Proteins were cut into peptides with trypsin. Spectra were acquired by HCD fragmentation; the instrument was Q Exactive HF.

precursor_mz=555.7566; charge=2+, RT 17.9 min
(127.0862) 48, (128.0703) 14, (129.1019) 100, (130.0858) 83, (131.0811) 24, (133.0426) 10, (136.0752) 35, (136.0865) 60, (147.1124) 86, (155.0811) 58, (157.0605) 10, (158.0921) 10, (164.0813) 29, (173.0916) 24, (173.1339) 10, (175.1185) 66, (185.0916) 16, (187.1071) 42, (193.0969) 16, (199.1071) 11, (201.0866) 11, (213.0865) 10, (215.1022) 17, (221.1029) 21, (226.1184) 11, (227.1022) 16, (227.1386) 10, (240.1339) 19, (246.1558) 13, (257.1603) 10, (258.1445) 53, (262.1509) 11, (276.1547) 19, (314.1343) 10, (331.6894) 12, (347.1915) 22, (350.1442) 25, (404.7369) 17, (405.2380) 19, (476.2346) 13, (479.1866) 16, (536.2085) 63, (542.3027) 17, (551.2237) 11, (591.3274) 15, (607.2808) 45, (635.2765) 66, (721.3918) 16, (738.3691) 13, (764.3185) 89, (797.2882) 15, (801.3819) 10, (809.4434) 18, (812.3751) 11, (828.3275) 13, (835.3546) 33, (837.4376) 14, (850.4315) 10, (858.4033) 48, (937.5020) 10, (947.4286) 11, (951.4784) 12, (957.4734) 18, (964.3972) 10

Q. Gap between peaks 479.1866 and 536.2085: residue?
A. The separation is 57.0219, consistent with glycine (G) at residue mass 57.0215.

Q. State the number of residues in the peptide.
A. Residue count: 10.

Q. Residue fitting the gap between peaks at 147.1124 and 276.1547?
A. A residue mass of 129.0426, that of glutamate (E), matches the observed gap of 129.0423.

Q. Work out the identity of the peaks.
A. 147.11: y1 +K | 276.15: y2 +E | 347.19: y3 +A | 476.23: y4 +E | 947.43: y9 | 164.08: b1 +(+26.02)-H | 221.10: b2 +G | 350.14: b3 +E | 479.19: b4 +E | 536.21: b5 +G | 635.28: b6 +V | 764.32: b7 +E | 835.35: b8 +A | 964.40: b9 +E | 129.10: y1-H2O | 130.09: y1-NH3 | 258.14: y2-H2O | 136.09: a1 | 607.28: a6 | 173.09: internal EA-CO | 201.09: internal EA

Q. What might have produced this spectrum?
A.
* (+26.02)-HGEEGVEAEK (85%)

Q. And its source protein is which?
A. Damage-control phosphatase ARMT1 (ARMT1, Q9H993), residues 47 to 56.

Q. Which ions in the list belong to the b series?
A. b1, b2, b3, b4, b5, b6, b7, b8 and b9.

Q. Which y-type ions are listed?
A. y1, y2, y3, y4 and y9.

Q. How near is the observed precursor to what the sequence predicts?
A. The theoretical value, m/z 555.7567, yields a relative error of -0.2 ppm.